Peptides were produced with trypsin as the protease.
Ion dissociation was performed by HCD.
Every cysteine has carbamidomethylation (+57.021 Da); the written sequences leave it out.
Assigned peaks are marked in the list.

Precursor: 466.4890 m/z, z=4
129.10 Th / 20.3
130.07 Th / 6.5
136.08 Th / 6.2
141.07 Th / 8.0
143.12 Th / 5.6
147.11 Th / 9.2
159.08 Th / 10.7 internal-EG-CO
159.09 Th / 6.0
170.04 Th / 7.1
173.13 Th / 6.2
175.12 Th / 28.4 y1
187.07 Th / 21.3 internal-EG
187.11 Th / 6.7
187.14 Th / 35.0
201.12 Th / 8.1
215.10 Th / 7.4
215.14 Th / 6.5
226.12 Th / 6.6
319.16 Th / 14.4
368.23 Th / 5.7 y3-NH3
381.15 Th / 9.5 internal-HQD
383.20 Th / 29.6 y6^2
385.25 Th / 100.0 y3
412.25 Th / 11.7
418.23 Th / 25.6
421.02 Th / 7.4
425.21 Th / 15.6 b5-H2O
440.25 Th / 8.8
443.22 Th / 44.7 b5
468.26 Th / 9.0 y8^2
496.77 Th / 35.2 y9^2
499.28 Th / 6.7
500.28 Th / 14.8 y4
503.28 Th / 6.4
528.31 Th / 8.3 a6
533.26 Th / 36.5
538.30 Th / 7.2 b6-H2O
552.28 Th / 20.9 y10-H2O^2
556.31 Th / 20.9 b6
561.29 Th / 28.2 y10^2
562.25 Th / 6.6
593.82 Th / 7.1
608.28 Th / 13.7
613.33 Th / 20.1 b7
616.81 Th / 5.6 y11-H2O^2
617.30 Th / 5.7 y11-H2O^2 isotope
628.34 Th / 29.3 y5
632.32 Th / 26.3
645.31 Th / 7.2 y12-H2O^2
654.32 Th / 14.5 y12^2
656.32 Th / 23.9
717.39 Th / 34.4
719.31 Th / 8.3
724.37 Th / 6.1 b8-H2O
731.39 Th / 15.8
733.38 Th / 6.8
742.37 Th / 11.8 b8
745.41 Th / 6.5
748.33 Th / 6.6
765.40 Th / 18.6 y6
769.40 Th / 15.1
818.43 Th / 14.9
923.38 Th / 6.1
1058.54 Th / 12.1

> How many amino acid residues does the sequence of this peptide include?
18 residues long.

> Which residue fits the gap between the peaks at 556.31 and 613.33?
Subtraction gives 57.02, which matches the residue mass of glycine (G) (57.02).

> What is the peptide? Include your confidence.
KGAEGLGEEGGLHQDPLR
Confidence: very strong
Next best: none

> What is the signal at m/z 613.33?
m/z 613.33, ion b7, the first 7 residues (KGAEGLG), charge 1+.

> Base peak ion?
The ion y3 gives the peak at m/z 385.25; it corresponds to the last 3 residues (PLR), charge 1+.

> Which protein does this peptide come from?
Ubiquitin carboxyl-terminal hydrolase 36 (USP36, Q9P275), residues 918 to 935.

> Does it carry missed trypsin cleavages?
1, after K1.